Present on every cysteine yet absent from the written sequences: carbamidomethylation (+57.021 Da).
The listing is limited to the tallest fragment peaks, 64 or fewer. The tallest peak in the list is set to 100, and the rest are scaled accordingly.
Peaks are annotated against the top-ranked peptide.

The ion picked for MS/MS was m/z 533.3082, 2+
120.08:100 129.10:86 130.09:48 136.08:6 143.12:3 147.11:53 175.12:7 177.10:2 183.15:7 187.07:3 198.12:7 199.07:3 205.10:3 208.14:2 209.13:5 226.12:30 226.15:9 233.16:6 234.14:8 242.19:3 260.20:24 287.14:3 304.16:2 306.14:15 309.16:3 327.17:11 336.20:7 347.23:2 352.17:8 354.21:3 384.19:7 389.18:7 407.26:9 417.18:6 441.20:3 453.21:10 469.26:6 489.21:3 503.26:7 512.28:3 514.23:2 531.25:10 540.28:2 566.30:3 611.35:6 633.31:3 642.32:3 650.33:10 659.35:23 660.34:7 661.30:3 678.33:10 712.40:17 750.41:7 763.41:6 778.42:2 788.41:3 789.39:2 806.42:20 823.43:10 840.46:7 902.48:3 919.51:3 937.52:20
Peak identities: 147.11 = y1+; 260.20 = y2+; 407.26 = y3+; 611.35 = y5+; 712.40 = y6+; 840.46 = y7+; 937.52 = y8+; 469.26 = y8++; 226.15 = b2+; 354.21 = b3+; 512.28 = b5+; 659.35 = b6+; 806.42 = b7+; 919.51 = b8+; 129.10 = y1-H2O+; 130.09 = y1-NH3+; 242.19 = y2-H2O+; 823.43 = y7-NH3+; 208.14 = b2-H2O+; 209.13 = b2-NH3+; 336.20 = b3-H2O+; 642.32 = b6-NH3+; 788.41 = b7-H2O+; 789.39 = b7-NH3+; 902.48 = b8-NH3+; 778.42 = a7+; 177.10 = int(GF-CO); 198.12 = int(PQ-CO); 205.10 = int(GF); 226.12 = int(PQ); 287.14 = int(QTG); 306.14 = int(TGF); 309.16 = int(PQT-H2O); 327.17 = int(PQT); 352.17 = int(GFF); 384.19 = int(PQTG); 453.21 = int(TGFF); 531.25 = int(PQTGF); 678.33 = int(PQTGFF); 120.08 = immonium F
Proposed peptides:
  KPQTGFFLK, probability 0.99
Calculated monoisotopic mass: 1064.6019 Da
Mass error: -0.0 ppm
Explained intensity: 84%
Backbone bonds with an ion: 8 of 8
Source protein: Uncharacterized protein (TDE_1327, Q73N29)
Position in protein: 249-257
Observed mass: 1064.602 Da
Residues whose order the peaks leave open: none

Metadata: Taxon: Treponema denticola ATCC 35405. Conditions of this sample: strain: ATCC 35405. Protease: trypsin. For these measurements the instrument was Q Exactive.